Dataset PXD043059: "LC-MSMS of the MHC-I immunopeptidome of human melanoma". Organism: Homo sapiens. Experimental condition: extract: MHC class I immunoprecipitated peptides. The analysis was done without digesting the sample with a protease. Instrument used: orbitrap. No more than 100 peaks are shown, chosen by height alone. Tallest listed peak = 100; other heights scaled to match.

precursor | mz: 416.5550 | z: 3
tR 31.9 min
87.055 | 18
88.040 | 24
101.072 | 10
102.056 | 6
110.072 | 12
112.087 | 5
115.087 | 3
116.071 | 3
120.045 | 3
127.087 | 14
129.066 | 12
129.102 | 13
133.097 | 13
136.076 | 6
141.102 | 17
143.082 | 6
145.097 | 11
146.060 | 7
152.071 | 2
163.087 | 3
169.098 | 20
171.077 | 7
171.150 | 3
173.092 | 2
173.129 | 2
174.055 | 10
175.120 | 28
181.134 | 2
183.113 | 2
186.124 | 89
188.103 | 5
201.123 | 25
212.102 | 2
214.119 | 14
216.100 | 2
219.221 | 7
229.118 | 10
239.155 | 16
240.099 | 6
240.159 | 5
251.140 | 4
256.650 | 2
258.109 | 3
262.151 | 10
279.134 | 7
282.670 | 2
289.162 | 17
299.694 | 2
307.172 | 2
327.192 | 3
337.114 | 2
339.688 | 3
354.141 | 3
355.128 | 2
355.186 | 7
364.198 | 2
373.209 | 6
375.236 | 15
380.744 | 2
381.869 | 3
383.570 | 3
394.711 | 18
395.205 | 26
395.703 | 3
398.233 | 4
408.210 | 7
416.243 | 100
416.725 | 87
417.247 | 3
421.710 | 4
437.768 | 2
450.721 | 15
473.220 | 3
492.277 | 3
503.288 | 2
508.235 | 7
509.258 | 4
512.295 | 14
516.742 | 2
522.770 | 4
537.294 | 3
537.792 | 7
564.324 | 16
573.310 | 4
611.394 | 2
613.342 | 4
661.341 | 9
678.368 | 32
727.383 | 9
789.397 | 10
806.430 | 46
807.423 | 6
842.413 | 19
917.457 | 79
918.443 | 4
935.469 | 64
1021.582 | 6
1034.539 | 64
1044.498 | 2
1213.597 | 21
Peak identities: {"175.120": "y1", "289.162": "y2", "564.324": "y4", "282.670": "y4²⁺", "678.368": "y5", "339.688": "y5²⁺", "806.430": "y6", "935.469": "y7", "1034.539": "y8", "214.119": "b2", "661.341": "y5-NH3", "789.397": "y6-NH3", "395.205": "y6-NH3²⁺", "917.457": "y7-H2O", "918.443": "y7-NH3", "509.258": "y8-NH3²⁺", "87.055": "a1", "186.124": "a2", "201.123": "int(VE-CO)", "229.118": "int(VE)", "240.099": "int(EQ-H2O)", "258.109": "int(EQ)", "101.072": "imm(Q)", "102.056": "imm(E)", "112.087": "imm(R-NH3)", "395.703": "y6-NH3²⁺ isotope"}
Likeliest peptide: NVVEQNFKNR
Assignment confidence: very high, 99%
Lower-ranked matches: none close
PTMs: none
Elemental formula: C53H86N18O17
Mass error: +1.1 ppm
Explained intensity: 47%
Backbone bonds with an ion: 7 of 9
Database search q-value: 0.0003
Organism: Homo sapiens
Stretches of unproven order: N1-V2, F7-K8